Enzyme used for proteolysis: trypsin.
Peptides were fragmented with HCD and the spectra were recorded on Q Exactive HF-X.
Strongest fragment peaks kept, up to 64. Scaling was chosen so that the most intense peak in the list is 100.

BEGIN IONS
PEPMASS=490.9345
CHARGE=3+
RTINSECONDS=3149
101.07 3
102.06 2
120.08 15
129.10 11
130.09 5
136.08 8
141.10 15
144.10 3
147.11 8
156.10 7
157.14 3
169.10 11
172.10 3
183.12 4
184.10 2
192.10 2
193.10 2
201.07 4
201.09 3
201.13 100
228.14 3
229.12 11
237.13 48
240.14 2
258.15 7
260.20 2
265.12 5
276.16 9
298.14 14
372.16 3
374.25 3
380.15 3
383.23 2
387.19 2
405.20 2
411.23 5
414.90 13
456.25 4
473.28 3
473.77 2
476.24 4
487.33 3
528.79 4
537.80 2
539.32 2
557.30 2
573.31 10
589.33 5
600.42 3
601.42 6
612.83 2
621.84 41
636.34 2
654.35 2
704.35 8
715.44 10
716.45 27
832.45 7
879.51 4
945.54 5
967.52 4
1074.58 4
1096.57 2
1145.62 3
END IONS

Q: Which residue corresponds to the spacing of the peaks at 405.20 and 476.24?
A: Delta = 71.04; match: alanine (A) (residue mass 71.04).

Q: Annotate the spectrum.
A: 147.11 [y1+], 276.16 [y2+], 405.20 [y3+], 476.24 [y4+], 589.33 [y5+], 704.35 [y6+], 832.45 [y7+], 945.54 [y8+], 473.28 [y8++], 1074.58 [y9+], 537.80 [y9++], 1145.62 [y10+], 573.31 [y10++], 621.84 [y11++], 414.90 [y11+++], 229.12 [b2+], 129.10 [y1-H2O+], 130.09 [y1-NH3+], 258.15 [y2-H2O+], 387.19 [y3-H2O+], 528.79 [y9-H2O++], 612.83 [y11-H2O++], 201.13 [a2+], 141.10 [internal PA-CO], 169.10 [internal PA], 201.09 [internal AE], 298.14 [internal PAE], 411.23 [internal IPAE], 539.32 [internal PAELK], 654.35 [internal PAELKD], 102.06 [imm E]

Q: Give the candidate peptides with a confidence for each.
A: DIPAELKDLAEEK
Reliability: high, 99%
Other contenders: none close